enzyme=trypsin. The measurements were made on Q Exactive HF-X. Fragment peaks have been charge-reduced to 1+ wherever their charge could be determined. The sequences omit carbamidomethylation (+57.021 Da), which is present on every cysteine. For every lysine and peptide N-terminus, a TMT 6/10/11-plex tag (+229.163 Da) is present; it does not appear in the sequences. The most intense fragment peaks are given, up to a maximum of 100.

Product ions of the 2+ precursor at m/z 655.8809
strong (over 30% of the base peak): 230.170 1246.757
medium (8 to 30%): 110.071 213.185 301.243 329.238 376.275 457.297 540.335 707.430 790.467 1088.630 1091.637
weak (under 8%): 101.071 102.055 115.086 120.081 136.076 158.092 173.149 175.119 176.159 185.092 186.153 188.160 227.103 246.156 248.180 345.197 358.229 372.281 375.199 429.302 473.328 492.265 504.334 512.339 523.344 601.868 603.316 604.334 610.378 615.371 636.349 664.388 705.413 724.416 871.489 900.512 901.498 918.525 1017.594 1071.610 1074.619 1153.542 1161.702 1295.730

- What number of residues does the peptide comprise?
  Residue count: 7.

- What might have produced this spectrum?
  VQM(+15.99)PSFK (firm, 99%)

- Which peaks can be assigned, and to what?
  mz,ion
101.071,imm(Q)
120.081,imm(F)
230.170,cleaved tag
301.243,a1
329.238,b1
376.275,y1
429.302,a2
457.297,b2
523.344,y2
540.335,b3-CH4SO
604.334,b3
610.378,y3
707.430,y4
724.416,b5-CH4SO
790.467,y5-CH4SO
871.489,b6-CH4SO
918.525,y6-CH4SO

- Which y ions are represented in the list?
  y1, y2, y3 and y4.